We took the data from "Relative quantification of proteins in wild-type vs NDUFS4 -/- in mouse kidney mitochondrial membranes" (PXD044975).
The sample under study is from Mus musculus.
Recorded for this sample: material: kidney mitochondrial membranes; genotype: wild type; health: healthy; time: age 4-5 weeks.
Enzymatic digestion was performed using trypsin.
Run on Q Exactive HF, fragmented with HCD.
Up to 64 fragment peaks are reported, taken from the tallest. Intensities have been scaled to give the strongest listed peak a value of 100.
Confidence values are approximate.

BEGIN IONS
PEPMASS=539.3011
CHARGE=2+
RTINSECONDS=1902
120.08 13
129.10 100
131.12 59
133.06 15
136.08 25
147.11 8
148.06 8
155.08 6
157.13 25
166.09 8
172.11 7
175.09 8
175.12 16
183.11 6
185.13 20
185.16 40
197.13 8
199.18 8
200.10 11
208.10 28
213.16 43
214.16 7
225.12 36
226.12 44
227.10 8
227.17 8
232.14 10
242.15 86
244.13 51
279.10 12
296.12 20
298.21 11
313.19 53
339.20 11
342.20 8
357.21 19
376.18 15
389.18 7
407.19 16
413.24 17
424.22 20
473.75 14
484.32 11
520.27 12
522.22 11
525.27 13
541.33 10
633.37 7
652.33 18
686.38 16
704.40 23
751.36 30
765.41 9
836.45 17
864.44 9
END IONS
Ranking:
1) IQALLDKYN	confident
Chemical formula: C49H80N12O15
Theoretical neutral mass: 1076.5866 Da
Specificity: one end was not made by the enzyme
Residues whose order the peaks leave open: I1-Q2, L5-D6
Annotation: 133.06 y1, 136.08 immonium Y, 214.16 a2, 225.12 b2-NH3, 242.15 b2, 279.10 y2-NH3, 296.12 y2, 298.21 int. ALL, 313.19 b3, 342.20 int. LLD, 357.21 int. LDK, 407.19 y3-NH3, 413.24 int. ALLD, 424.22 y3, 473.75 y8-H2O²⁺, 520.27 int. LDKY, 522.22 y4-NH3, 652.33 y5, 765.41 y6, 836.45 y7